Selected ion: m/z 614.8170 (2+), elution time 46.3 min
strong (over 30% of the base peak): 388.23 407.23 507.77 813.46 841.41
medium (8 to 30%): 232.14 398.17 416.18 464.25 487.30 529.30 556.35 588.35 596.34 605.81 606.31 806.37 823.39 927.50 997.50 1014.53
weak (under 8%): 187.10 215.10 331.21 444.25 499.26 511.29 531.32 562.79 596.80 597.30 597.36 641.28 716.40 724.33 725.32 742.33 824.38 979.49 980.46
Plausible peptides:
#1 DVSNPQTVGVGR [99%]
Mods: none
Elemental formula: C50H85N17O19
Theoretical neutral mass: 1227.6208 Da
Precursor mass error: -1.1 ppm
Intensity explained: 85%
Bonds covered: 9 of 11
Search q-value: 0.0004
Protein: Sorting nexin-3 (SNX3, O60493)
Location: 32-43
Neutral mass: 1227.619 Da
Order not fixed by the main ion series: D1-V2, G11-R12
Fragment assignments:
* 215.10 = b2
* 232.14 = y2
* 331.21 = y3
* 388.23 = y4
* 398.17 = b4-H2O
* 407.23 = y8^2+
* 416.18 = b4
* 464.25 = y9^2+
* 487.30 = y5
* 499.26 = y10-NH3^2+
* 507.77 = y10^2+
* 588.35 = y6
* 605.81 = p-H2O^2+
* 606.31 = p-NH3^2+
* 641.28 = b6
* 716.40 = y7
* 724.33 = b7-H2O
* 725.32 = b7-NH3
* 742.33 = b7
* 813.46 = y8
* 823.39 = b8-H2O
* 824.38 = b8-NH3
* 841.41 = b8
* 927.50 = y9
* 979.49 = b10-H2O
* 980.46 = b10-NH3
* 997.50 = b10
* 1014.53 = y10

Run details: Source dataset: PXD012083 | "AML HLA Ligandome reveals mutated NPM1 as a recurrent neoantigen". Species: Homo sapiens. The sample: material: peripheral blood mononuclear cells; clinical group: acute myeloid leukemia; extract: HLA-bound peptides (immunoprecipitation). Was there a digestion step? No, the peptides were measured without protease treatment. Fragmentation: CID.